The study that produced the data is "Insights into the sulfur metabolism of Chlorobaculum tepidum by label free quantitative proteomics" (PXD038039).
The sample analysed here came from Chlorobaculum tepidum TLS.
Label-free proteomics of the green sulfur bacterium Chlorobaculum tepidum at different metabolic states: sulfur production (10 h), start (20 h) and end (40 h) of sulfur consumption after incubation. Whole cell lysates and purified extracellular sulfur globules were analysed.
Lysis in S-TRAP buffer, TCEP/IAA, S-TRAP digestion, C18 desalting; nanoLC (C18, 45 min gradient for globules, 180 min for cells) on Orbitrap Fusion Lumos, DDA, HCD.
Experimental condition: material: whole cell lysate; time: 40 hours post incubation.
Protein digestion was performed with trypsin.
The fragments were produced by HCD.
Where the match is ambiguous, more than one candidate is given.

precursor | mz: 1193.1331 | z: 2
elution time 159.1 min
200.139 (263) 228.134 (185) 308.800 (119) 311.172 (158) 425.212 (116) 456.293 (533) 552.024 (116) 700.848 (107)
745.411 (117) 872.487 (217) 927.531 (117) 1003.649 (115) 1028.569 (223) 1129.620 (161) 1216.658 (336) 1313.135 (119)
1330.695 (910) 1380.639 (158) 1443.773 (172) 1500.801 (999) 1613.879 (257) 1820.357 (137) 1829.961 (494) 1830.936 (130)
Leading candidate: NLTNLSELGINSTGVSSLEPLAR
Confidence: high
Lower-ranked matches: nothing close
Modifications: none
Chemical formula: C101H173N29O37
Precursor mass error: -1.3 ppm
Intensity explained: 80%
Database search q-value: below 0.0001
Organism: Chlorobaculum tepidum
Marked peaks: 200.139 = a2, 228.134 = b2, 311.172 = b3-H2O, 425.212 = b4-H2O, 456.293 = y4, 872.487 = y8, 1028.569 = y10, 1129.620 = y11, 1216.658 = y12, 1330.695 = y13, 1443.773 = y14, 1500.801 = y15, 1613.879 = y16, 1829.961 = y18